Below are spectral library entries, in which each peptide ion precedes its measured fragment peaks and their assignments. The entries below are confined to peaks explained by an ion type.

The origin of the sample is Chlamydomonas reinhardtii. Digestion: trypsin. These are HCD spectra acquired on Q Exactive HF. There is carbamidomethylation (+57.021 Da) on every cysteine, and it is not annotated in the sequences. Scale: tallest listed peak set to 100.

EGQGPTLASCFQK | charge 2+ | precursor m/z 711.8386
(101.072 71%) <Imm-Q>
(129.102 100%) <y1-H2O>
(130.086 44%) <y1-NH3>
(147.113 82%) <y1>
(257.161 20%) <y2-H2O>
(297.119 51%) <b3-H2O>
(582.270 20%) <y4>
(669.304 42%) <y5>
(740.335 58%) <y6>
(853.419 30%) <y7>
(1051.525 35%) <y9>
(1108.534 22%) <y10>
How sure: 99%

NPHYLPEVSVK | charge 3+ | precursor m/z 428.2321
(110.072 62%) <Imm-H>
(129.102 59%) <y1-H2O>
(130.086 55%) <y1-NH3>
(136.076 70%) <Imm-Y>
(147.113 100%) <y1>
(246.181 35%) <y2>
(329.693 70%) <y6^2+>
(331.151 41%) <b3-H2O>
(332.136 20%) <b3-NH3>
(333.213 79%) <y3>
(349.162 46%) <b3>
(432.281 80%) <y4>
(495.201 20%) <b4-NH3>
(512.221 32%) <b4>
(543.313 23%) <y5-H2O>
(561.324 46%) <y5>
(608.283 24%) <b5-NH3>
(625.309 30%) <b5>
(658.378 71%) <y6>
How sure: 99%